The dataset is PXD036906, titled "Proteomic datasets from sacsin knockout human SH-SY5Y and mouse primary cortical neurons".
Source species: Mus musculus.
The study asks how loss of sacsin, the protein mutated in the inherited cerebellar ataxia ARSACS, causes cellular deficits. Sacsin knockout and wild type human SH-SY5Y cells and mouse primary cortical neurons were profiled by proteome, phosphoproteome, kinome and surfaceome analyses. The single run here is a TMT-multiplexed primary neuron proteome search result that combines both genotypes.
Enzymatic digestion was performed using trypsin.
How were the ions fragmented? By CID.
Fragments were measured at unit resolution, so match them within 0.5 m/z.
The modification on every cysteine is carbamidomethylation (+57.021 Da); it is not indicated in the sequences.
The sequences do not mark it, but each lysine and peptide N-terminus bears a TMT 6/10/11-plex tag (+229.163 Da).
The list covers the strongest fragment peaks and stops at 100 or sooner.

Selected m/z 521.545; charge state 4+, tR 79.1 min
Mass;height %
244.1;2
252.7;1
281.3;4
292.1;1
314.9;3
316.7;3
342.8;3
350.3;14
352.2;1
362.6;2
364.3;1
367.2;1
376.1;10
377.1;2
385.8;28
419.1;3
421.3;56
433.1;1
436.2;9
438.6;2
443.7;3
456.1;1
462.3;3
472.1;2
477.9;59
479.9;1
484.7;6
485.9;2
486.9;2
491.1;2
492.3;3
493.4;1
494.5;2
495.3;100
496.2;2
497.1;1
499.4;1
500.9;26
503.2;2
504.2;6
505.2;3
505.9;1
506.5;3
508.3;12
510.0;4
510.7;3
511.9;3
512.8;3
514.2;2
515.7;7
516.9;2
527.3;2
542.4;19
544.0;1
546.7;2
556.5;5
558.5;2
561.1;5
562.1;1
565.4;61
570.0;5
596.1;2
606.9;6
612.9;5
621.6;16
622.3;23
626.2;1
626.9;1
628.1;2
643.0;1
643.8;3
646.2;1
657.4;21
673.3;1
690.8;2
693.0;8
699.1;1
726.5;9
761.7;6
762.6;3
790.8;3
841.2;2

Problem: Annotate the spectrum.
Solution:
376.1,y1
504.2,y2
436.2,y7^2
500.9,y8^2
565.4,y9^2
622.3,y10^2
657.4,y11^2
693.0,y12^2
628.1,b6
350.3,b7^2
385.8,b8^2
421.3,b9^2
477.9,b10^2
542.4,b11^2
726.5,b15^2
377.1,y1 M+1

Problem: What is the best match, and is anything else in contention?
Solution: GAGAAAAAALEEPAAAGQK (99%)

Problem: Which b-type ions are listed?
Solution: b6, b7, b8, b9, b10, b11 and b15.